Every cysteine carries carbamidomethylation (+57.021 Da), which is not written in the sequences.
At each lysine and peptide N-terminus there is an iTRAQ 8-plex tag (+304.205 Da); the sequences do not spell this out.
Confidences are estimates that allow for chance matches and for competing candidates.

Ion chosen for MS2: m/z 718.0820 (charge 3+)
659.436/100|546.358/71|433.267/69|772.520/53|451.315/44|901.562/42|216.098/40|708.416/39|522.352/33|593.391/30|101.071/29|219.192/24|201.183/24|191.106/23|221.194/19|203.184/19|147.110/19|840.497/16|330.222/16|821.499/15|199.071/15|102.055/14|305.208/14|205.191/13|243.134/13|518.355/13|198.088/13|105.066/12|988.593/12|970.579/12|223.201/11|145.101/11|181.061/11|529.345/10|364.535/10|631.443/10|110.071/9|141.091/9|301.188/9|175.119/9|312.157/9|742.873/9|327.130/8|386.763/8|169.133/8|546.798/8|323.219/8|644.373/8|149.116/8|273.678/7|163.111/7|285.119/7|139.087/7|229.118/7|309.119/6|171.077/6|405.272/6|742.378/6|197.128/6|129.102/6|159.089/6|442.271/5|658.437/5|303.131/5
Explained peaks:
- y1+ +K, 451.315
- y2+ +A, 522.352
- y3+ +A, 593.391
- y4+ +D, 708.416
- y5+ +L, 821.499
- b1+ +Q, 433.267
- b2+ +L, 546.358
- b3+ +L, 659.436
- b4+ +L, 772.520
- b5+ +E, 901.562
- b6+ +S, 988.593
- b6-H2O+, 970.579
- a1+, 405.272
- a2+, 518.355
- a3+, 631.443
- int(SQ-H2O), 198.088
- int(SQ), 216.098
- int(LD), 229.118
- int(LE), 243.134
- int(SQS-H2O), 285.119
- int(SQS), 303.131
- imm Q, 101.071
- imm E, 102.055
- cleaved tag, 305.208
ID: QLLLESQSQLDAAK - 99%
PTMs: only the fixed ones | Chemical formula: C80[13C]14H162N24[15N]2O30 | Calculated monoisotopic mass: 2151.2361 Da | Precursor error: -5.5 ppm | Share of listed intensity explained: 62% | Cleavages seen: 11 of 13 | Neutral mass: 2151.224 Da | Residues the ladder does not order: Q7-Q9

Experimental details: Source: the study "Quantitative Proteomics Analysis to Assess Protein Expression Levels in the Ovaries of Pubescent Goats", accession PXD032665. Taxon: Capra hircus. The sample: strain: Anhui white goat; material: ovary; itraq mix: prepubertal and pubertal ovaries. The digesting enzyme was trypsin. Acquisition was done on Q Exactive HF.